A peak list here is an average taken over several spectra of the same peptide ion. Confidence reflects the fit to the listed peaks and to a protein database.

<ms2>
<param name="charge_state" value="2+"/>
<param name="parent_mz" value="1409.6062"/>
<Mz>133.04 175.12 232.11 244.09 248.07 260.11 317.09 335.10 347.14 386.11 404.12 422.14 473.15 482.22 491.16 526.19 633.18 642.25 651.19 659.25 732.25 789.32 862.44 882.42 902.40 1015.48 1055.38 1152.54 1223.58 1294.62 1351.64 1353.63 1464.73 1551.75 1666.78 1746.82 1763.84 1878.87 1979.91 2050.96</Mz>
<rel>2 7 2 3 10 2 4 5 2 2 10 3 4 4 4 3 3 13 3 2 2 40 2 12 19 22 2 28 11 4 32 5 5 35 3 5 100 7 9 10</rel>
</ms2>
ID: SC(+57.02)SSSC(+57.02)VATDPDSIGAAHLIFC(+57.02)C(+57.02)FR (firm, 99%)
Theoretical neutral mass: 2817.1979 Da; Matched intensity: 94%; Bonds covered: 20 of 24; Taxon: Homo sapiens; Order not fixed by the main ion series: S1-C2, S5-V7, C23-F24
Annotation:
mz,ion
133.04,imm C(cam)
175.12,y1
232.11,internal C(+57.02)V-CO
248.07,b2
260.11,internal C(+57.02)V
317.09,b3-H2O
335.10,b3
347.14,internal SC(+57.02)V
404.12,b4-H2O
422.14,b4
482.22,y3
491.16,b5-H2O
642.25,y4
651.19,b6-H2O
789.32,y5
882.42,y15(2+)
902.40,y6
1015.48,y7
1055.38,b10
1152.54,y8
1223.58,y9
1294.62,y10
1351.64,y11
1464.73,y12
1551.75,y13
1666.78,y14
1746.82,y15-NH3
1763.84,y15
1878.87,y16
1979.91,y17
2050.96,y18

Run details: The analysed material came from Homo sapiens. For these spectra the fragmentation method was HCD.